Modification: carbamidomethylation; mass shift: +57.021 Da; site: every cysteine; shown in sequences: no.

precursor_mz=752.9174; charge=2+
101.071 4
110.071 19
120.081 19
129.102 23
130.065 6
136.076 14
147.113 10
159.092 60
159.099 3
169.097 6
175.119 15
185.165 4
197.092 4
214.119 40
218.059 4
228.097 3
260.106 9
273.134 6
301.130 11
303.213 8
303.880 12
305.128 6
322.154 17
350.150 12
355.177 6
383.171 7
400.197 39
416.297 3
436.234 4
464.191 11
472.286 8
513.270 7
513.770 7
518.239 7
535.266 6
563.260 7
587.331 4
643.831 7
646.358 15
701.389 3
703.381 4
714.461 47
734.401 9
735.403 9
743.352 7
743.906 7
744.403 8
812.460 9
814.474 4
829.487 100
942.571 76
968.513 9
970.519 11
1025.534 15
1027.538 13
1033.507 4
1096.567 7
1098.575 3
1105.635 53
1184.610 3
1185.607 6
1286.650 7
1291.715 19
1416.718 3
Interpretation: VNWYLN(deam)GQLIRK - 0.99
Theoretical neutral mass: 1503.8198 Da | Precursor error: +0.3 ppm | Backbone bonds with an ion: 9 of 11 | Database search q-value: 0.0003 | Protein match: Titin (TTN, Q8WZ42) | Protein positions: 1872-1883 | Neutral mass: 1503.820 Da
Assigned peaks: 147.113 = y1, 303.213 = y2, 416.297 = y3, 714.461 = y6, 829.487 = y7, 942.571 = y8, 1105.635 = y9, 1291.715 = y10, 646.358 = y10^2, 703.381 = y11^2, 214.119 = b2, 400.197 = b3, 563.260 = b4, 129.102 = y1-18, 812.460 = y7-17, 197.092 = b2-17, 383.171 = b3-17, 1184.610 = b10-18, 535.266 = a4, 743.906 = parent-18^2, 744.403 = parent-17^2, 273.134 = internal NW-28, 301.130 = internal NW, 322.154 = internal WY-28, 350.150 = internal WY, 464.191 = internal NWY, 101.071 = imm(Q), 136.076 = imm(Y), 159.092 = imm(W)

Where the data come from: The sample was taken from Homo sapiens. Conditions of this sample: material: right atrium biopsy; clinical group: mitral valve regurgitation; fraction: 5. Proteins were cut into peptides with trypsin. Fragmentation by HCD; spectra measured on Q Exactive.